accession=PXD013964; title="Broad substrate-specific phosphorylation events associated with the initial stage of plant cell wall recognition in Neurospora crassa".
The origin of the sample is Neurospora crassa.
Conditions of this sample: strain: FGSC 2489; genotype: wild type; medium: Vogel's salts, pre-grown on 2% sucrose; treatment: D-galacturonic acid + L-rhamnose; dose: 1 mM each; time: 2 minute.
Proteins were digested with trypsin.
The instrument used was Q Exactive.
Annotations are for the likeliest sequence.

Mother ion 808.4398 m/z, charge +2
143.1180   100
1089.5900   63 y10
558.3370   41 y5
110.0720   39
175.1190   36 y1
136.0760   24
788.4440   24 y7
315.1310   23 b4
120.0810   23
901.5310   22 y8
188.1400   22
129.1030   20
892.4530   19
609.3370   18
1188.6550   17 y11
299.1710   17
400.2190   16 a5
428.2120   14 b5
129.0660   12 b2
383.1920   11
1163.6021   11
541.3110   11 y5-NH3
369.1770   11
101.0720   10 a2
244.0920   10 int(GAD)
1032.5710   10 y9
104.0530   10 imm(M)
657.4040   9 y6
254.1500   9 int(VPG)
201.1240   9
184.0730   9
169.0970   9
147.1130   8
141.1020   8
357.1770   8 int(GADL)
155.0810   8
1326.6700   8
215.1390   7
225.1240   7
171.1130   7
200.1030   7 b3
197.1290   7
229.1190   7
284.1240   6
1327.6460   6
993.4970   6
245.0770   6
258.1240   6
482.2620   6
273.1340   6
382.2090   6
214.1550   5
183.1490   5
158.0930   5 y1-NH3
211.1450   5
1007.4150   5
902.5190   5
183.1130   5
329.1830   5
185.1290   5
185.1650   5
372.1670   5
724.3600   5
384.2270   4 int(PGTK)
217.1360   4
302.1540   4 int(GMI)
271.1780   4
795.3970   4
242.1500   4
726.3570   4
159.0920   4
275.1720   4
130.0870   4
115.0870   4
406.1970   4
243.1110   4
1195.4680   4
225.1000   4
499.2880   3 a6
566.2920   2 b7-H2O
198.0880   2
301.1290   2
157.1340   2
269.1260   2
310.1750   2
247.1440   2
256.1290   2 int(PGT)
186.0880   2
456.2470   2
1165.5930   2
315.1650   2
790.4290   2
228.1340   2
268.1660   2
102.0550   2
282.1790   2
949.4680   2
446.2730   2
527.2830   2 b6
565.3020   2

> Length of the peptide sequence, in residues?
It has 16 residues.

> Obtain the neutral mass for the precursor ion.
Neutral mass: 1614.865 Da; formula: (m/z − 1.00728) × 2.

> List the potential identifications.
1) AGADLVGMIMVPGTKR (prob. 0.99)

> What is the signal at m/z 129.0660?
The annotation at m/z 129.0660 is b2, which stands for the first 2 residues (AG), charge 1+.

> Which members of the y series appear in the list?
y1, y5, y6, y7, y8, y9, y10 and y11.

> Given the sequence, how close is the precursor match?
Referenced to the computed m/z of 808.4366, the error is +4.0 ppm.